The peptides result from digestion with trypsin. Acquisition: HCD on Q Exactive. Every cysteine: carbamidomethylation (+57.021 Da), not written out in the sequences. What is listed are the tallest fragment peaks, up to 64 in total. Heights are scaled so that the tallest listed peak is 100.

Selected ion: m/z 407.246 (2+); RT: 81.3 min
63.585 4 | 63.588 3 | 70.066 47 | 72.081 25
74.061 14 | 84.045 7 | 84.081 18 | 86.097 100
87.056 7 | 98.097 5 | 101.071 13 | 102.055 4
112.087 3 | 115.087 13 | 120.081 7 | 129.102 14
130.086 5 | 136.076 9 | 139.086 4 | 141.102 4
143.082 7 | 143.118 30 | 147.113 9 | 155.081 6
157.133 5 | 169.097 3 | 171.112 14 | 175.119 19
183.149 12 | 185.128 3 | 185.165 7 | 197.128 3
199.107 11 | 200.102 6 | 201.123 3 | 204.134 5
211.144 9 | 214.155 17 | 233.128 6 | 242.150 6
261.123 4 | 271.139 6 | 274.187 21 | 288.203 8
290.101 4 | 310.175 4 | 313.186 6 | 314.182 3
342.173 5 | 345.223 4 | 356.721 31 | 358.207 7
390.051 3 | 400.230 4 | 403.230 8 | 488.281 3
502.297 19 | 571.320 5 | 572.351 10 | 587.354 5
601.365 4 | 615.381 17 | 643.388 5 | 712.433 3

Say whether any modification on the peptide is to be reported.
The answer is no.

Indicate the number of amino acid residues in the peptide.
Length: 7 residues.

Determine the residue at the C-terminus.
Arginine, i.e. R.

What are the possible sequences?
{"TPLVEVR": "very strong"}

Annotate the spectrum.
{"86.097": "L/I immonium", "70.066": "P immonium", "356.721": "y6++", "72.081": "V immonium", "274.187": "y2", "502.297": "y4", "175.119": "y1", "615.381": "y5", "171.112": "a2", "74.061": "a1", "183.149": "int. PL-CO", "199.107": "b2", "211.144": "int. PL", "403.230": "y3", "84.045": "E-H2O immonium", "102.055": "E immonium", "712.433": "y6", "112.087": "R-NH3 immonium"}

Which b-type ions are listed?
b2.

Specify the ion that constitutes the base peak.
Identity of m/z 86.097: L/I immonium - the immonium ion of leucine or isoleucine.